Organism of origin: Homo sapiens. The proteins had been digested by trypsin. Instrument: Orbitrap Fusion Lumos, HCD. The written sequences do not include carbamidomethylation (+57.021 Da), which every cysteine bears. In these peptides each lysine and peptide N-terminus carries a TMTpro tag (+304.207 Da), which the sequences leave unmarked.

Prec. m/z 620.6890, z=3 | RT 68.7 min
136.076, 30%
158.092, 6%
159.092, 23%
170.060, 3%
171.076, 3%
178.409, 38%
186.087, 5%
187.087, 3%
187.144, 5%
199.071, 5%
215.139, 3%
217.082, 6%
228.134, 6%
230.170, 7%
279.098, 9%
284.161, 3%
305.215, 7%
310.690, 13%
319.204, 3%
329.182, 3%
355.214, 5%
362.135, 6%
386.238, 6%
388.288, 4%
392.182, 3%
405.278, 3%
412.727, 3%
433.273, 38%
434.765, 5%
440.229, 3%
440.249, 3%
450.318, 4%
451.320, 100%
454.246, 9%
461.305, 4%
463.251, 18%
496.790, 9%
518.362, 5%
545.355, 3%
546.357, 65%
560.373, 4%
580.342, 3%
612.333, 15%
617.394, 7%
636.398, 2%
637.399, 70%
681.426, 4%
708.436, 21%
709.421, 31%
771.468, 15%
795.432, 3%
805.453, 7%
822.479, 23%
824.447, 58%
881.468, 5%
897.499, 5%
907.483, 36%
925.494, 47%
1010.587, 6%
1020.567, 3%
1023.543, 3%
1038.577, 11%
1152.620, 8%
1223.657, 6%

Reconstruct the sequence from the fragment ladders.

For precursor m/z 620.6890 and charge 3+: neutral mass 1859.045 Da.

y series (read from the C-terminus; start 19.018, water plus a proton):
y1 451.320: +432.302 = K(+304.21)
y2 637.399: +186.079 = W
y3 708.436: +71.037 = A
y4 822.479: +114.043 = N
The gap from the last y ion to the whole peptide (MH+) is 1037.57, which corresponds to a stretch that the mass alone does not identify

From a start of one proton (1.007), the b ions read from the N-terminal end:
b1 433.273: +432.266 = Q with the terminal +304.21
b2 546.357: +113.084 = L/I
b3 709.421: +163.064 = Y
b4 824.447: +115.026 = D
b5 925.494: +101.047 = T
b6 1038.577: +113.083 = L/I
b7 1152.620: +114.043 = N
b8 1223.657: +71.037 = A
From the final b ion to the full peptide (MH+, water subtracted): 618.38 = a gap consistent with K(+304.21) + W

The matched peptide is QLYDTLNAWK, calculated mass 1859.044 Da. The mass differences alone cannot distinguish L from I.

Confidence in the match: 0.99
Ion assignments: 136.076 (imm(Y)); 158.092 (int. NA-28); 159.092 (imm(W)); 186.087 (int. NA); 187.144 (int. TL-28); 199.071 (int. DT-18); 215.139 (int. TL); 217.082 (int. DT); 228.134 (int. LN); 279.098 (int. YD); 305.215 (intact tag); 310.690 (y2-17(2+)); 319.204 (y2(2+)); 329.182 (int. TLN); 392.182 (int. LYD); 405.278 (a1); 433.273 (b1); 451.320 (y1); 518.362 (a2); 546.357 (b2); 637.399 (y2); 681.426 (a3); 708.436 (y3); 709.421 (b3); 805.453 (y4-17); 822.479 (y4); 824.447 (b4); 897.499 (a5); 907.483 (b5-18); 925.494 (b5); 1010.587 (a6); 1020.567 (b6-18); 1038.577 (b6); 1152.620 (b7); 1223.657 (b8)